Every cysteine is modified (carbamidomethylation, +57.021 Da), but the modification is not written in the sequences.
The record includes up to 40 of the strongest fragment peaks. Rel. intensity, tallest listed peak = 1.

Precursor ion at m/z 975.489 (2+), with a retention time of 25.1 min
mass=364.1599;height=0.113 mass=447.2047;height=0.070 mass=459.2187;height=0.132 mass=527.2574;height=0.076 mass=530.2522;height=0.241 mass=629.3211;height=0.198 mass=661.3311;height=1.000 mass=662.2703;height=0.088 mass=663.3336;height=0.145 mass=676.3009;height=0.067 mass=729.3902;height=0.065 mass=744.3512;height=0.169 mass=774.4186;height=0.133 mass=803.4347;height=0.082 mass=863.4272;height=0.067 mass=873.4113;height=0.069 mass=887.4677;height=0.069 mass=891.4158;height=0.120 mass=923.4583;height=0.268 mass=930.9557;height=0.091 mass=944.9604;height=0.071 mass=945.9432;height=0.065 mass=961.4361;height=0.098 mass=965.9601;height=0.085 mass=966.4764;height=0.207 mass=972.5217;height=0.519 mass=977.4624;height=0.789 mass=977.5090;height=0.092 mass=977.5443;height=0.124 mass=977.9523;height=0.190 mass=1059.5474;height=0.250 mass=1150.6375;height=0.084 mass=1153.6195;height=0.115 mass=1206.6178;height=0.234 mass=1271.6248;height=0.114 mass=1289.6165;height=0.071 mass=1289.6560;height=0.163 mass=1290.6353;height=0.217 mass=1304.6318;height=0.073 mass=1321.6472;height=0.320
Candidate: TKNDAVDFSPTLPVTCGK
Confidence in the match: 99%
Matched intensity: 60%; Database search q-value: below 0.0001; Residues the ladder does not order: T1-D4, P10-T11, P13-T15, C16-K18
Assignments: 661.3311 is y6 | 972.5217 is y9 | 1321.6472 is y12 | 1059.5474 is y10 | 530.2522 is b5 | 1206.6178 is y11 | 966.4764 is precursor-H2O++ | 629.3211 is b6 | 744.3512 is b7 | 1289.6560 is b12 | 774.4186 is y7 | 459.2187 is b4 | 891.4158 is b8 | 1271.6248 is b12-H2O | 364.1599 is y3 | 961.4361 is b9-NH3 | 1304.6318 is y12-NH3 | 447.2047 is y4-H2O | 873.4113 is b8-H2O | 863.4272 is a8

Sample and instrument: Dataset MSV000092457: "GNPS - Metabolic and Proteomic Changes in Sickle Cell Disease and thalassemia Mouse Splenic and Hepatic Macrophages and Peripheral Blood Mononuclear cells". Sample organism: Mus musculus. The sample: material: spleen macrophages; health: beta-thalassemia; genotype: Hbbth3/+ (heterozygous beta1/beta2 globin deletion). The digest was prepared with trypsin. What were the spectra measured on? timsTOF Pro 2.